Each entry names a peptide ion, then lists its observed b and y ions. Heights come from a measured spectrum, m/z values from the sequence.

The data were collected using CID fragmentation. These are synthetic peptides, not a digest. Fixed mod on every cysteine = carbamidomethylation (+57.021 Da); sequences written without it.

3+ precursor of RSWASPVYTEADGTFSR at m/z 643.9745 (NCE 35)
205.113 1 y3(2+)
244.140 2 b2
251.132 1 b4(2+)
262.151 12 y2
294.648 1 b5(2+)
343.174 2 b6(2+)
377.180 1 y7(2+)
392.709 4 b7(2+)
409.219 24 y3
430.220 1 b3
441.701 3 y8(2+)
474.240 19 b8(2+)
492.225 9 y9(2+)
501.257 8 b4
510.267 11 y4
524.764 22 b9(2+)
567.289 33 y5
573.757 18 y10(2+)
588.289 14 b5
589.285 86 b10(2+)
623.291 6 y11(2+)
624.804 56 b11(2+)
671.817 6 y12(2+)
682.315 100 y6
682.318 100 b12(2+)
685.342 1 b6
710.828 12 b13(2+)
715.333 2 y13(2+)
750.852 1 y14(2+)
753.353 52 y7
761.352 38 b14(2+)
784.410 28 b7
834.886 14 b15(2+)
843.892 2 y15(2+)
878.402 9 b16(2+)
882.395 9 y8
887.408 1 y16(2+)
947.473 14 b8
983.443 7 y9
1048.521 5 b9
1146.506 3 y10
1177.564 1 b10
1248.601 1 b11
1363.628 1 b12

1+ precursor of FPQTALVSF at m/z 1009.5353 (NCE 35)
352.187 1 y3
373.187 5 b3
465.271 1 y4
474.235 5 b4
536.308 1 y5
545.272 12 b5
637.356 1 y6
658.356 47 b6
757.424 100 b7
765.414 2 y7
844.456 31 b8
862.467 6 y8

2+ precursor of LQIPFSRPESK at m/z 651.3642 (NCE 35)
234.145 11 y2
242.150 79 b2
352.190 9 y6(2+)
355.234 25 b3
363.187 1 y3
425.725 2 y7(2+)
452.287 1 b4
460.240 7 y4
470.274 1 b8(2+)
474.251 7 y8(2+)
530.793 15 y9(2+)
534.795 2 b9(2+)
578.311 2 b10(2+)
599.355 3 b5
616.341 8 y5
686.387 1 b6
703.373 6 y6
842.488 5 b7
850.442 4 y7
939.541 1 b8
947.495 100 y8
1060.579 11 y9
1068.584 8 b9
1155.616 1 b10
1188.637 1 y10

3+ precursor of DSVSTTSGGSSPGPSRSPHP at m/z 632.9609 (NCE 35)
203.066 2 b2
219.111 1 y4(2+)
253.130 1 y2
297.161 1 y5(2+)
302.135 6 b3
350.182 1 y3
389.167 6 b4
389.204 6 y7(2+)
417.714 1 y8(2+)
437.214 1 y4
466.241 13 y9(2+)
490.214 2 b5
509.757 5 y10(2+)
553.273 8 y11(2+)
591.262 4 b6
593.315 1 y5
610.294 23 y13(2+)
653.810 23 y14(2+)
678.294 3 b7
680.347 1 y6
704.334 30 y15(2+)
730.834 1 b16(2+)
735.316 1 b8
754.858 52 y16(2+)
774.350 1 b17(2+)
777.400 1 y7
792.337 1 b9
798.374 100 y17(2+)
834.422 1 y8
847.908 29 y18(2+)
879.369 1 b10
891.406 2 b19(2+)
891.424 2 y19(2+)
931.474 1 y9
966.401 2 b11
1018.506 1 y10
1063.454 1 b12
1105.538 1 y11
1120.475 1 b13
1162.560 1 y12
1304.560 1 b15
1407.661 1 y15

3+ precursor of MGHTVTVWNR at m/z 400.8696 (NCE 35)
145.085 1 y2(2+)
175.119 2 y1
189.069 1 b2
214.092 1 b4(2+)
238.124 24 y3(2+)
263.626 5 b5(2+)
287.658 14 y4(2+)
289.162 14 y2
314.150 10 b6(2+)
326.128 1 b3
338.182 10 y5(2+)
363.684 21 b7(2+)
427.176 2 b4
438.240 1 y7(2+)
456.723 6 b8(2+)
475.241 100 y3
506.770 1 y8(2+)
513.745 1 b9(2+)
526.244 13 b5
535.281 22 y9(2+)
574.310 15 y4
627.292 14 b6
675.357 11 y5
726.360 12 b7
875.473 1 y7

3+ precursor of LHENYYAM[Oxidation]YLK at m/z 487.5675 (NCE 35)
147.113 2 y1
212.134 1 y3(2+)
251.150 1 b2
260.197 2 y2
285.651 1 y4(2+)
321.170 15 y5(2+)
329.153 11 b5(2+)
380.193 1 b3
402.702 39 y6(2+)
410.685 40 b6(2+)
423.260 6 y3
446.203 13 b7(2+)
484.233 1 y7(2+)
494.236 4 b4
519.721 3 b8(2+)
541.255 1 y8(2+)
570.296 20 y4
601.253 7 b9(2+)
605.776 1 y9(2+)
641.333 100 y5
657.299 58 b5
674.306 1 y10(2+)
804.396 21 y6
820.362 5 b6
891.400 1 b7
1038.435 1 b8
1201.498 1 b9

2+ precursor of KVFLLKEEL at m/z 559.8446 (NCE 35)
228.171 17 b2
261.145 5 y2
301.207 1 b5(2+)
316.187 10 y5(2+)
365.255 1 b6(2+)
372.729 1 y6(2+)
375.239 10 b3
390.187 3 y3
446.263 9 y7(2+)
488.323 19 b4
494.297 61 b8(2+)
518.282 39 y4
601.407 47 b5
631.366 41 y5
729.502 19 b6
744.450 26 y6
858.545 14 b7
891.519 100 y7
987.587 5 b8
990.587 54 y8

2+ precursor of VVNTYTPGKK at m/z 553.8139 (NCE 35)
199.144 16 b2
275.208 1 y2
313.187 7 b3
332.229 1 y3
347.200 1 y6(2+)
397.724 3 y7(2+)
414.235 8 b4
429.282 31 y4
454.745 85 y8(2+)
504.280 28 y9(2+)
530.330 33 y5
577.298 4 b5
678.346 7 b6
693.393 41 y6
775.398 1 b7
794.441 32 y7
832.420 1 b8
908.484 100 y8
960.515 3 b9
1007.552 2 y9

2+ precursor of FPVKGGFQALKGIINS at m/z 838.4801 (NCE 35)
245.128 2 b2
333.177 4 y3
344.197 5 b3
408.253 1 y8(2+)
431.235 2 b8(2+)
446.261 2 y4
466.753 4 b9(2+)
472.282 10 y9(2+)
472.292 10 b4
503.282 4 y5
523.295 4 b10(2+)
529.313 5 b5
574.327 4 y11(2+)
586.335 9 b6
587.343 6 b11(2+)
615.853 13 b12(2+)
631.377 19 y6
666.885 22 y13(2+)
672.395 54 b13(2+)
716.420 15 y14(2+)
728.937 100 b14(2+)
733.403 45 b7
744.461 10 y7
764.946 18 y15(2+)
785.959 70 b15(2+)
815.499 26 y8
861.462 16 b8
932.499 14 b9
943.557 3 y9
1045.583 39 b10
1090.625 5 y10
1147.647 9 y11
1173.678 27 b11
1204.668 30 y12
1230.699 3 b12
1332.763 9 y13
1343.783 15 b13
1431.832 3 y14
1456.867 3 b14

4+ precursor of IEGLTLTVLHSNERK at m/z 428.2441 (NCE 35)
147.113 1 y1
152.111 1 y2(2+)
243.134 25 b2
257.468 1 y6(3+)
295.163 1 y7(3+)
300.155 4 b3
303.214 2 y2
317.169 2 y5(2+)
328.186 4 y8(3+)
361.868 31 y9(3+)
385.699 13 y6(2+)
413.239 11 b4
432.257 1 y3
433.246 3 y11(3+)
442.241 32 y7(2+)
491.775 40 y8(2+)
514.287 13 b5
521.954 7 b14(3+)
532.962 7 y14(3+)
539.319 1 b10(2+)
542.299 100 y9(2+)
546.299 1 y4
598.841 14 y10(2+)
627.371 9 b6
633.331 1 y5
649.365 14 y11(2+)
704.378 1 b13(2+)
728.419 1 b7
770.390 1 y6
782.428 1 b14(2+)
827.487 1 b8
940.571 1 b9

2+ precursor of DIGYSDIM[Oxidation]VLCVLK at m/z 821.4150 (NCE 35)
260.197 3 y2
286.140 9 b3
359.265 7 y3
439.746 1 y7(2+)
449.203 15 b4
496.288 2 y8(2+)
519.296 97 y4
536.235 10 b5
597.317 5 y10(2+)
632.380 32 y5
651.262 7 b6
678.849 15 y11(2+)
707.359 69 y12(2+)
731.448 19 y6
764.346 31 b7
878.484 55 y7
911.382 9 b8
991.568 19 y8
1010.450 20 b9
1106.595 30 y9
1123.534 69 b10
1193.627 100 y10
1283.565 36 b11
1356.690 8 y11
1382.633 14 b12
1413.712 17 y12
1495.717 31 b13

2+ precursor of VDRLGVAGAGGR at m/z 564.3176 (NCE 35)
175.119 1 y1
215.103 1 b2
232.140 1 y2
289.162 1 y3
294.167 1 y7(2+)
356.211 1 b7(2+)
360.199 1 y4
371.204 5 b3
379.219 1 y9(2+)
384.722 1 b8(2+)
417.220 4 y5
420.240 1 b9(2+)
448.751 6 b10(2+)
457.270 100 y10(2+)
477.262 1 b11(2+)
484.288 1 b4
488.258 7 y6
514.783 3 y11(2+)
541.309 2 b5
587.326 2 y7
640.378 2 b6
644.347 11 y8
711.415 3 b7
757.432 13 y9
768.436 1 b8
839.473 3 b9
896.495 3 b10
913.533 1 y10
953.516 3 b11

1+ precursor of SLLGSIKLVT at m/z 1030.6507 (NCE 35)
314.207 1 b3
332.218 1 y3
371.229 1 b4
458.261 1 b5
460.313 5 y4
571.345 5 b6
573.397 1 y5
660.429 1 y6
699.440 6 b7
717.451 2 y7
812.524 47 b8
830.535 2 y8
911.592 100 b9
943.619 1 y9